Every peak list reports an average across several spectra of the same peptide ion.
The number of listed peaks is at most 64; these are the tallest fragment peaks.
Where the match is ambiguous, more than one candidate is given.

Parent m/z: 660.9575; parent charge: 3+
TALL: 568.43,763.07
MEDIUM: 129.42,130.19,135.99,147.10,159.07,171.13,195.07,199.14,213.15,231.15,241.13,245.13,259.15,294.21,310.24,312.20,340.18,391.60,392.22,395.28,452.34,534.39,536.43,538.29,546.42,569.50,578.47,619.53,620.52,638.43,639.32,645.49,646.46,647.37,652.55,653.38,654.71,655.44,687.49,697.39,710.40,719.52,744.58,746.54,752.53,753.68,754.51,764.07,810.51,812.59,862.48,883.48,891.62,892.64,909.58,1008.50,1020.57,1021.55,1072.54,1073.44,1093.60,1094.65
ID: EEVVSEC[Carbamidomethyl]QHMNWGTFK
Probability: 99%
Formula: C85H125N23O28S2
Monoisotopic mass: 1979.8506 Da
Share of listed intensity explained: 34%
Stretches of unproven order: E6-Q8
Ions assigned: 147.10 -> y1, 159.07 -> imm. W, 231.15 -> a2, 241.13 -> b2-H2O, 259.15 -> b2, 294.21 -> y2, 340.18 -> b3-H2O, 395.28 -> y3, 452.34 -> y4, 638.43 -> y5, 719.52 -> y11++, 752.53 -> y6, 763.07 -> y12++, 812.59 -> y13++, 883.48 -> y7, 1020.57 -> y8, 1021.55 -> y8 13C

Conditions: Source species: Zea mays. MS/MS fragmentation: HCD. The fragment scans are low resolution (about ±0.5 m/z).